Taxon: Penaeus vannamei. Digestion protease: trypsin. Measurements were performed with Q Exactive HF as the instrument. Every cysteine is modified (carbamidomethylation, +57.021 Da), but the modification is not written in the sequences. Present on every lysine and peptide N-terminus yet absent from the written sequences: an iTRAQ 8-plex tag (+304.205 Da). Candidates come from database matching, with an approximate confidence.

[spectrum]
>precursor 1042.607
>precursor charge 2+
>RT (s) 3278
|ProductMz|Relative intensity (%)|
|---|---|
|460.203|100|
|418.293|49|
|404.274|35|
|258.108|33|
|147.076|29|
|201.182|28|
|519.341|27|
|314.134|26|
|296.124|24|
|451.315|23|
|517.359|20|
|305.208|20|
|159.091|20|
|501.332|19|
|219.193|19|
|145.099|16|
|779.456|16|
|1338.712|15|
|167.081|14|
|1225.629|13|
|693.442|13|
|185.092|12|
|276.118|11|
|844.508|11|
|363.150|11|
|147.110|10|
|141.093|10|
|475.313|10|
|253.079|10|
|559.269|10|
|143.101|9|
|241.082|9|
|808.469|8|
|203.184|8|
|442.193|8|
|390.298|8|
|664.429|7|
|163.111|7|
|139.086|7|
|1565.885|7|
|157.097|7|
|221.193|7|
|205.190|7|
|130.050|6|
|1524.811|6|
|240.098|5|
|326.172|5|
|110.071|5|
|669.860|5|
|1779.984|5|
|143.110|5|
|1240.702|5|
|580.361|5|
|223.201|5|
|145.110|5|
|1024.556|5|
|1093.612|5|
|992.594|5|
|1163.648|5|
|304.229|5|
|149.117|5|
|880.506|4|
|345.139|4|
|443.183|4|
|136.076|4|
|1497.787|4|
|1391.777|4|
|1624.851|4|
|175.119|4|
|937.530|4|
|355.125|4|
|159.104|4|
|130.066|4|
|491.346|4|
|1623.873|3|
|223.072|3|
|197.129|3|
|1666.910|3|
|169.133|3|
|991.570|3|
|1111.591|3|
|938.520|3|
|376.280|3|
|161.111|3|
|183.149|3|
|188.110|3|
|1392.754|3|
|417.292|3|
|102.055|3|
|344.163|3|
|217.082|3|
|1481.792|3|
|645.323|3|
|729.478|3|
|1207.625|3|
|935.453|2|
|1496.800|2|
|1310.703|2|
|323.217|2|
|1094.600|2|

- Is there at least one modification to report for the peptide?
  No modifications to list.

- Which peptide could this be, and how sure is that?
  {"LTPLDFTAIDLEK": "very strong"}

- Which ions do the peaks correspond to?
  418.293 = b1+, 519.341 = b2+, 451.315 = y1+, 501.332 = b2-H2O+, 1338.712 = y9-NH3+, 693.442 = y3+, 844.508 = b5+, 808.469 = y4+, 390.298 = a1+, 1565.885 = y11+, 326.172 = int PLD, 669.860 = y9-NH3++, 1240.702 = y8+, 580.361 = y2+, 992.594 = y6+, 1163.648 = b8+, 1391.777 = b10+, 491.346 = a2+, 1666.910 = y12+, 991.570 = b6+, 102.055 = immonium E, 645.323 = int PLDFTA, 729.478 = b4+

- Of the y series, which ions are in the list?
  y1, y2, y3, y4, y6, y8, y11 and y12.

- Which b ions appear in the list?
  b1, b2, b4, b5, b6, b8 and b10.